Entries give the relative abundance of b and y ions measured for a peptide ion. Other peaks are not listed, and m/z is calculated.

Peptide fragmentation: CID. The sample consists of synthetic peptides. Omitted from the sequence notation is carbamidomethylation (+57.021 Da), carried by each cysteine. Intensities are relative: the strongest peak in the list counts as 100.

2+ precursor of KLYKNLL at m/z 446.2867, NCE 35
132.102 4 y1
242.186 15 b2
244.166 1 y4²⁺
245.186 11 y2
324.197 2 b5²⁺
325.697 1 y5²⁺
359.229 13 y3
380.739 38 b6²⁺
382.239 2 y6²⁺
405.250 30 b3
487.324 14 y4
533.345 17 b4
647.388 6 b5
650.387 93 y5
760.472 16 b6
763.471 100 y6

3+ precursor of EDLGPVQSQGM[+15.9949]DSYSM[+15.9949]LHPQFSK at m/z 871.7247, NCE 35
415.182 2 b4
502.255 2 y8²⁺
545.771 4 y9²⁺
606.325 13 y5
611.304 5 b6
627.303 2 y10²⁺
670.819 5 y11²⁺
728.332 15 y12²⁺
739.362 7 b7
743.383 4 y6
801.850 3 y13²⁺
826.394 3 b8
830.361 33 y14²⁺
856.468 2 y7
894.390 8 y15²⁺
937.906 100 y16²⁺
954.453 2 b9
1001.935 73 y17²⁺
1003.503 12 y8
1004.425 8 b18²⁺
1051.469 6 y18²⁺
1052.951 2 b19²⁺
1090.535 2 y9
1099.996 56 y19²⁺
1128.507 52 y20²⁺
1158.510 1 b11
1185.049 1 y21²⁺
1190.515 2 b21²⁺
1340.630 1 y11

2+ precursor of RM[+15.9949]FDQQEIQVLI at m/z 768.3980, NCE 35
245.186 2 y2
344.254 1 y3
472.313 4 y4
532.745 3 b8²⁺
566.239 3 b4
585.397 1 y5
596.774 17 b9²⁺
646.309 100 b10²⁺
694.298 14 b5
702.851 78 b11²⁺
822.356 2 b6
951.399 3 b7
1064.483 9 b8
1192.542 5 b9
1291.610 6 b10

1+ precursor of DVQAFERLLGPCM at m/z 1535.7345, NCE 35
690.309 3 b6
846.432 26 y7
959.495 3 b8
975.475 2 y8
1072.579 5 b9
1122.543 2 y9
1129.600 4 b10
1193.581 5 y10
1226.653 1 b11
1321.639 2 y11
1386.683 5 b12
1420.708 100 y12

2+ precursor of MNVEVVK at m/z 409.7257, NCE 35
147.113 11 y1
246.181 48 y2
345.250 20 y3
474.292 28 y4
573.361 100 y5
672.339 6 b6
687.404 89 y6

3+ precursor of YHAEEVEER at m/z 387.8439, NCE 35
175.119 2 y1
217.106 8 y3²⁺
266.640 17 y4²⁺
301.130 3 b2
304.162 19 y2
315.630 15 b5²⁺
331.161 1 y5²⁺
365.164 78 b6²⁺
429.685 11 b7²⁺
433.204 100 y3
494.206 1 b8²⁺
501.209 5 b4
532.273 10 y4
630.252 32 b5
729.320 7 b6

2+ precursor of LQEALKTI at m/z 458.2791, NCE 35
132.102 1 y1
233.150 18 y2
242.150 52 b2
361.245 17 y3
371.193 15 b3
392.732 16 b7²⁺
401.737 10 y7²⁺
442.230 10 b4
474.329 8 y4
545.366 22 y5
555.314 18 b5
674.408 100 y6
683.409 17 b6
784.456 16 b7
802.467 4 y7

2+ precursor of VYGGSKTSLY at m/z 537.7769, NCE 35
182.081 13 y1
263.139 26 b2
295.165 4 y2
320.160 4 b3
377.182 2 b4
390.698 5 b8²⁺
447.240 11 b9²⁺
464.214 1 b5
483.245 2 y4
488.243 10 y9²⁺
592.309 1 b6
611.340 3 y5
693.357 1 b7
698.372 3 y6
755.393 6 y7
780.389 4 b8
812.415 100 y8
893.473 26 b9
975.478 5 y9

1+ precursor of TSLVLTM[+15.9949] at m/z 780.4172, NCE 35
267.101 31 y2
302.171 5 b3
380.185 100 y3
401.239 19 b4
479.253 38 y4
514.324 70 b5
592.337 28 y5
615.371 64 b6

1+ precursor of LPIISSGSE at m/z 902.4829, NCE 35
292.114 1 y3
324.228 94 b3
379.146 26 y4
437.312 94 b4
466.178 24 y5
524.344 61 b5
579.262 100 y6
611.376 31 b6
668.398 53 b7
692.346 11 y7
755.430 55 b8
789.399 52 y8

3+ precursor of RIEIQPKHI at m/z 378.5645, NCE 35
132.102 14 y1
199.132 2 y3²⁺
200.121 2 b3²⁺
247.658 22 y4²⁺
256.663 4 b4²⁺
269.161 25 y2
270.192 8 b2
311.687 2 y5²⁺
320.692 8 b5²⁺
368.229 59 y6²⁺
369.219 31 b6²⁺
397.256 2 y3
399.235 84 b3
489.293 1 y8²⁺
494.309 100 y4
501.796 95 b8²⁺
512.319 66 b4
622.367 2 y5
640.378 13 b5
865.525 8 b7

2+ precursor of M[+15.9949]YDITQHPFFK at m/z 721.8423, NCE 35
294.181 10 y2
311.106 17 b2
426.133 38 b3
441.250 10 y3
509.279 5 y8²⁺
538.302 100 y4
539.217 43 b4
566.793 14 y9²⁺
575.255 2 b9²⁺
640.265 10 b5
648.790 5 b10²⁺
675.361 38 y5
768.323 10 b6
803.420 19 y6
904.468 76 y7
905.382 90 b7
1017.552 33 y8
1132.579 31 y9
1149.503 10 b9
1295.642 2 y10
1296.572 17 b10

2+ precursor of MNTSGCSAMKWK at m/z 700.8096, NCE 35
246.091 17 b2
333.192 42 y2
347.138 18 b3
434.170 3 b4
455.717 5 y7²⁺
461.287 20 y3
484.228 8 y8²⁺
491.192 7 b5
527.744 12 y9²⁺
534.717 2 b10²⁺
578.268 100 y10²⁺
592.328 25 y4
627.757 13 b11²⁺
635.289 45 y11²⁺
651.223 8 b6
663.365 23 y5
738.255 3 b7
750.397 30 y6
809.292 5 b8
910.427 25 y7
940.332 12 b9
967.449 63 y8
1054.481 78 y9
1068.427 17 b10
1155.529 43 y10
1254.506 45 b11
1269.571 7 y11

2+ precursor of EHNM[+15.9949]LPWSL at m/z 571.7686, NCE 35
219.134 18 y2
267.109 1 b2
369.666 1 b6²⁺
405.213 5 y3
462.705 4 b7²⁺
502.266 100 y4
506.221 85 b8²⁺
528.187 3 b4
615.350 3 y5
641.271 89 b5
738.324 5 b6
876.428 2 y7
924.403 30 b7
1011.435 5 b8